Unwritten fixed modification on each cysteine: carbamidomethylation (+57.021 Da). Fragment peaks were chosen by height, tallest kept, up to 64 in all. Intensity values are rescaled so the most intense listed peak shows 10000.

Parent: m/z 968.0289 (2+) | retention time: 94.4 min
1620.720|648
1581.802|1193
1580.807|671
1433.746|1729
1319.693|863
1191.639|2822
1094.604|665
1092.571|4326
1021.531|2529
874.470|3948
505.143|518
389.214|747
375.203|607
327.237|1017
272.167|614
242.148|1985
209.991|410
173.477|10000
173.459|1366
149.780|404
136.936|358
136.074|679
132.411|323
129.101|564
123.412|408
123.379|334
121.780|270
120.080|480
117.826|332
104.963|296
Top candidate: LGAIFNQVAFPLQYTPR (firm)
Modified residues: none
Formula: C92H139N23O23
Calculated monoisotopic mass: 1934.0414 Da
Precursor error: +0.9 ppm
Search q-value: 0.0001
Protein: Splicing factor 3B subunit 3 (ROHU_026405, A0A498MBG5)
Position in protein: 770-786
Residues whose order the peaks leave open: L1-A3, P11-T15, P16-R17
Annotated peaks:
  120.080 F immonium
  136.074 Y immonium
  242.148 b3
  272.167 y2
  389.214 int(GAIF)
  874.470 y7
  1021.531 y8
  1092.571 y9
  1191.639 y10
  1319.693 y11
  1433.746 y12
  1580.807 y13
  1581.802 y13 iso1

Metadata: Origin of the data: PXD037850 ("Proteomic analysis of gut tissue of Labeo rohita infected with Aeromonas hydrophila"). Taxonomy: Labeo rohita. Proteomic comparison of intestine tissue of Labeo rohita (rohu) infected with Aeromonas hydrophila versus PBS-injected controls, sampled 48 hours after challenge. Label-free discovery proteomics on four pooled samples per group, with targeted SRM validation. Sample conditions: material: intestine tissue; treatment: vehicle (PBS injection); time: 48 hours post infection. The digesting enzyme was trypsin. Fragmentation was carried out by HCD, with Orbitrap Fusion as the instrument.